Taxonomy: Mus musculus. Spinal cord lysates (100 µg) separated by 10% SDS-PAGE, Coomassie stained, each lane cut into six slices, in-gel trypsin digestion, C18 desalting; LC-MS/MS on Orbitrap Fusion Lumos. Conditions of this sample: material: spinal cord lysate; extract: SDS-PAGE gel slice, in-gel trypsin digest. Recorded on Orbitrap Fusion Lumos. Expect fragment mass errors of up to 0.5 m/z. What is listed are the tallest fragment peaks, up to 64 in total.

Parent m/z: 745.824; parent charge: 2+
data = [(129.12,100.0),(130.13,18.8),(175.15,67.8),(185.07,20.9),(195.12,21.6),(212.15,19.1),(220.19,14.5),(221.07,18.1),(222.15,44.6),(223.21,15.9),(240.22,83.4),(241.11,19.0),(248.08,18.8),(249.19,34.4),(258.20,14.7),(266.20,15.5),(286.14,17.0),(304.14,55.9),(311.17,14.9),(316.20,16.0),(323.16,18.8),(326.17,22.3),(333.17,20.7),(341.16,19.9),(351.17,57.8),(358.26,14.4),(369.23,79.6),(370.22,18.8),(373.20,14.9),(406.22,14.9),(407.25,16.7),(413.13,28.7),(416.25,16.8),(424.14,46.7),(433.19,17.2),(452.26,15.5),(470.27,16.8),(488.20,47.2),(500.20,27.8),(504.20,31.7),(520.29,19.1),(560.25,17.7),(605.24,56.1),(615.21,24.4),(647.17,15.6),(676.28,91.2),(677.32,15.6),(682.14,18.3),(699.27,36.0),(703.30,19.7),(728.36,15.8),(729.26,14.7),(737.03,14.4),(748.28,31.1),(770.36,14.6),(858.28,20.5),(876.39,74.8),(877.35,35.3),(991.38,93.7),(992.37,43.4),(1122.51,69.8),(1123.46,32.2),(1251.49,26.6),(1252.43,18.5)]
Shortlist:
1. [-17.0265]-QKEMDEAATAEER: 0.99
Formula: C59H95N17O26S
Explained intensity: 58%
Bonds covered: 10 of 12
Species: Mus musculus
Measured neutral mass: 1489.633 Da
Order taken from the database: Q1-K2, E6-A7
What each peak is: 175.15 -> y(1) | 212.15 -> a(2) | 222.15 -> b(2)-18 | 240.22 -> b(2) | 286.14 -> y(2)-18 | 304.14 -> y(2) | 341.16 -> a(3) | 351.17 -> b(3)-18 | 369.23 -> b(3) | 370.22 -> b(3) isotope | 416.25 -> y(3)-17 | 433.19 -> y(3) | 500.20 -> b(4) | 504.20 -> y(4) | 605.24 -> y(5) | 615.21 -> b(5) | 676.28 -> y(6) | 677.32 -> y(6) isotope | 737.03 -> precursor-18^2 | 876.39 -> y(8) | 877.35 -> y(8) isotope | 991.38 -> y(9) | 992.37 -> y(9) isotope | 1122.51 -> y(10) | 1123.46 -> y(10) isotope | 1251.49 -> y(11) | 1252.43 -> y(11) isotope